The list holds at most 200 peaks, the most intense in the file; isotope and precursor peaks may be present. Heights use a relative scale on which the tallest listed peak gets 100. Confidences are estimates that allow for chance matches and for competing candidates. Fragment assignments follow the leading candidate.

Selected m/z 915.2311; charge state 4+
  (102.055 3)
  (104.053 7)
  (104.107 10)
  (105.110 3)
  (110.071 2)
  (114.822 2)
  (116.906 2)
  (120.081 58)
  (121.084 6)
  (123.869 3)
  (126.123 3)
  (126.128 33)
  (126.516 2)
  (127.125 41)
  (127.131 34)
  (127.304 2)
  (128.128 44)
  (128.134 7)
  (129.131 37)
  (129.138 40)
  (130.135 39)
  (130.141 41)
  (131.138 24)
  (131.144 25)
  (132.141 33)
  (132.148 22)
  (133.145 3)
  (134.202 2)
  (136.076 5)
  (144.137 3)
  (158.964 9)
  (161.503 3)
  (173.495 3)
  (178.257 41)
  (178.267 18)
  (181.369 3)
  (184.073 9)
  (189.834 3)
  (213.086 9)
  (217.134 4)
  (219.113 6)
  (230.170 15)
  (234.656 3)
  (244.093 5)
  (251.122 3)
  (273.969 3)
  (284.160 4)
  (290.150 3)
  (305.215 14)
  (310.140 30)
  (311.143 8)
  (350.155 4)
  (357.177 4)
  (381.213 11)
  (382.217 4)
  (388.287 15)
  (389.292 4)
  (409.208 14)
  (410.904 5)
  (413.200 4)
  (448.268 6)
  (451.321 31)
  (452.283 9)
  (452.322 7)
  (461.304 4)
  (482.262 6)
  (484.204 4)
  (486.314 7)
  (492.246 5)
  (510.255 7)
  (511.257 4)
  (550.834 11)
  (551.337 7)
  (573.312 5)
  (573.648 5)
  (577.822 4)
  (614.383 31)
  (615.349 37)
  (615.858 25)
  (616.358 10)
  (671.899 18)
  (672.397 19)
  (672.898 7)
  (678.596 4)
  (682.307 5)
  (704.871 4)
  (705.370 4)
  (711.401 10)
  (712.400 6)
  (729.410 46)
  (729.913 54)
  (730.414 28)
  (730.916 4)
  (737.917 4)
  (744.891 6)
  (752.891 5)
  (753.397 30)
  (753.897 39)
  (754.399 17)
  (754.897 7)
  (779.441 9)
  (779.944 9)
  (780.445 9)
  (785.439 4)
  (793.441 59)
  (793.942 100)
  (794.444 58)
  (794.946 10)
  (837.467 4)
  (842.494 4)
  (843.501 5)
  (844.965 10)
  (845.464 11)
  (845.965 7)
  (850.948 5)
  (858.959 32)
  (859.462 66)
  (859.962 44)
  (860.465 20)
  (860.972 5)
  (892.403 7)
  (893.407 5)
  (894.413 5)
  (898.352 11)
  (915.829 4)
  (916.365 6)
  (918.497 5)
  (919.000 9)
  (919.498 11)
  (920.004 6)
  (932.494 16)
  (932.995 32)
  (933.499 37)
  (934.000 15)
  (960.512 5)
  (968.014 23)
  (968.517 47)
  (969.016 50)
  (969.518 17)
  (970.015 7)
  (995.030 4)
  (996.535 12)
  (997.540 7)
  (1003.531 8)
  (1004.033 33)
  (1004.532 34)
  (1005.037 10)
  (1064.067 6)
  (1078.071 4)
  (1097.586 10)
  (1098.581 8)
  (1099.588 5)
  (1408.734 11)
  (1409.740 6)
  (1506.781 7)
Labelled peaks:
mz,ion
102.055,immonium E
104.053,immonium M
120.081,immonium F
121.084,immonium F isotope
126.123,tag reporter
126.128,tag reporter
127.125,tag reporter
127.131,tag reporter
128.128,tag reporter
128.134,tag reporter
129.131,tag reporter
129.138,tag reporter
130.135,tag reporter
130.141,tag reporter
131.138,tag reporter
131.144,tag reporter
132.141,tag reporter
132.148,tag reporter
133.145,tag reporter
136.076,immonium Y
290.150,int(FAA)
305.215,tag ion
310.140,int(PPD)
311.143,int(PPD) isotope
350.155,int(MFA)
357.177,int(IDQ)
409.208,int(PPDV)
413.200,int(PDVT)
451.321,y1
452.283,b1
452.322,y1 isotope
486.314,b3++
510.255,int(PPDVT)
511.257,int(PPDVT) isotope
550.834,b4++
551.337,b4++ isotope
614.383,y2
615.349,b5++
671.899,b6++
672.397,b6++ isotope
672.898,b6++ 2nd isotope
704.871,y10++
705.370,y10++ isotope
711.401,y3-H2O
712.400,y3-H2O isotope
729.410,y3
730.414,y3 isotope
753.397,y11++
753.897,y11++ isotope
754.399,y11++ 2nd isotope
754.897,y11++ 3rd isotope
793.441,b8++
793.942,b8++ isotope
794.444,b8++ 2nd isotope
794.946,b8++ 3rd isotope
842.494,y4
843.501,y4 isotope
858.959,b9++
932.494,b10++
932.995,b10++ isotope
933.499,b10++ 2nd isotope
934.000,b10++ 3rd isotope
968.014,b11++
968.517,b11++ isotope
969.016,b11++ 2nd isotope
969.518,b11++ 3rd isotope
995.030,b12-NH3++
996.535,y6
997.540,y6 isotope
1003.531,b12++
1097.586,y7
1098.581,y7 isotope
1099.588,y7 2nd isotope
1408.734,y10
1409.740,y10 isotope
Proposed peptide: (+304.21)-FSK(+304.21)EEIDQMFAAFPPDVTGN(-17.03)LDYK(+304.21) (75%)

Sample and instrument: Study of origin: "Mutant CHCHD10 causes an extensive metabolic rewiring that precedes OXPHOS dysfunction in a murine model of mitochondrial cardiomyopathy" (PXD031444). Source organism: Mus musculus. Recorded for this sample: material: heart. Digestion enzyme: trypsin. For these measurements the instrument was Orbitrap Fusion Lumos and fragmentation was done by HCD.